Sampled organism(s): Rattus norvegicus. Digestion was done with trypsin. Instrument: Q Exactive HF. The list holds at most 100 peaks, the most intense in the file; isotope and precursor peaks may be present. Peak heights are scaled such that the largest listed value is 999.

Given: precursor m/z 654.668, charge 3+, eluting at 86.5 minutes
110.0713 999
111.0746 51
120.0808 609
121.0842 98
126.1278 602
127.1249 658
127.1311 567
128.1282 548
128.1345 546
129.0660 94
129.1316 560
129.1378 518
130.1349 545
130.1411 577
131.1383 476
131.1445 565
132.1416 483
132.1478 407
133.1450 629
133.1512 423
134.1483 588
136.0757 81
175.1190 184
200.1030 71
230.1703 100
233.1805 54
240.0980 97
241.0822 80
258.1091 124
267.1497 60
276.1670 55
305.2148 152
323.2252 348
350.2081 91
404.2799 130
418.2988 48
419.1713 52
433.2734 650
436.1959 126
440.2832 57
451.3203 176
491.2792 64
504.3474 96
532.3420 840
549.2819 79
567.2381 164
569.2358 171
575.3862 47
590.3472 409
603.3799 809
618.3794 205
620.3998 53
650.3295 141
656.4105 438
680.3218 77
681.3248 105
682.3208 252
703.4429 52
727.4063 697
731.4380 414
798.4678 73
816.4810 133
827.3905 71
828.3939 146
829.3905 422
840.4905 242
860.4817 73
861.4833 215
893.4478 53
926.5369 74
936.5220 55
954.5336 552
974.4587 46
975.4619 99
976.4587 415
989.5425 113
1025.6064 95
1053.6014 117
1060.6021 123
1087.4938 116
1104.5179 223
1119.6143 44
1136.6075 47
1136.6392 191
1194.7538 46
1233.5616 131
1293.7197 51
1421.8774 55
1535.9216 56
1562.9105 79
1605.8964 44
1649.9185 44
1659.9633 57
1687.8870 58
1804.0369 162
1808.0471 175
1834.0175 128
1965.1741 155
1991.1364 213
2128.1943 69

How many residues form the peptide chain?
Number of residues: 13.

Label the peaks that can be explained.
imm. F	120.0808
imm. F 13C	121.0842
tag reporter	126.1278
tag reporter	127.1249
tag reporter	127.1311
tag reporter	128.1282
tag reporter	128.1345
tag reporter	129.1316
tag reporter	129.1378
tag reporter	130.1349
tag reporter	130.1411
tag reporter	131.1383
tag reporter	131.1445
tag reporter	132.1416
tag reporter	132.1478
tag reporter	133.1450
tag reporter	133.1512
tag reporter	134.1483
y1	175.1190
y2	276.1670
intact tag	305.2148
y3-NH3	419.1713
b1	433.2734
y3	436.1959
a2	504.3474
b2	532.3420
y4	567.2381
a3	575.3862
b3	603.3799
y5	680.3218
a4	703.4429
b4	731.4380
y6	827.3905
b5	860.4817
y7	974.4587

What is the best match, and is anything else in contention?
[TMTpro]-QVAQEQFFLMC[Carbamidomethyl]TR
Est. probability: 99%